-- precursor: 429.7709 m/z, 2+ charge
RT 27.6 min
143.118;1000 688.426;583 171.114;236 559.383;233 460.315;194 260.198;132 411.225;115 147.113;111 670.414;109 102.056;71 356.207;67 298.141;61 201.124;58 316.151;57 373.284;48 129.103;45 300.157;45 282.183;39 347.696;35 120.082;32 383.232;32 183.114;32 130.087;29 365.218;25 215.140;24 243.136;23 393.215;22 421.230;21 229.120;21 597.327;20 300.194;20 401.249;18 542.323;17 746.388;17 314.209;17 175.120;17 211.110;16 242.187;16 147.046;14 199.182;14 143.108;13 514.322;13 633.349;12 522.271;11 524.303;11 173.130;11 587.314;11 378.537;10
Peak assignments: immonium E at 102.056; y1-H2O at 129.103; y1-NH3 at 130.087; a2 at 143.118; y1 at 147.113; b2 at 171.114; int. SL-CO at 173.130; int. SL-H2O at 183.114; int. SL at 201.124; int. EV-H2O at 211.110; int. LE-CO at 215.140; int. EV at 229.120; y2-H2O at 242.187; int. LE at 243.136; y2 at 260.198; int. VSL-H2O at 282.183; int. EVS-H2O at 298.141; b3 at 300.157; int. VSL at 300.194; int. SLI at 314.209; int. EVS at 316.151; y3 at 373.284; y4 at 460.315; y5 at 559.383; y6-H2O at 670.414; y6 at 688.426
Putative IDs:
1. GLEVSLIK 99%
Modified residues: none; Theoretical neutral mass: 857.5222 Da; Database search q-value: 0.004; Residues whose order the peaks leave open: G1-L2

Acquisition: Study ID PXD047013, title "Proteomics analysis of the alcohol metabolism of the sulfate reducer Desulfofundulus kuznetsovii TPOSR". The sample originates from Desulfofundulus sp. TPOSR. Recorded for this sample: strain: TPOSR (DSM 110707); genome: GCF_011393055.1; material: cells; treatment: lactate (20 mM) as electron donor; time: mid-exponential phase. Digestion of the proteins employed trypsin. MS/MS on Orbitrap Exploris 480, fragmentation by HCD.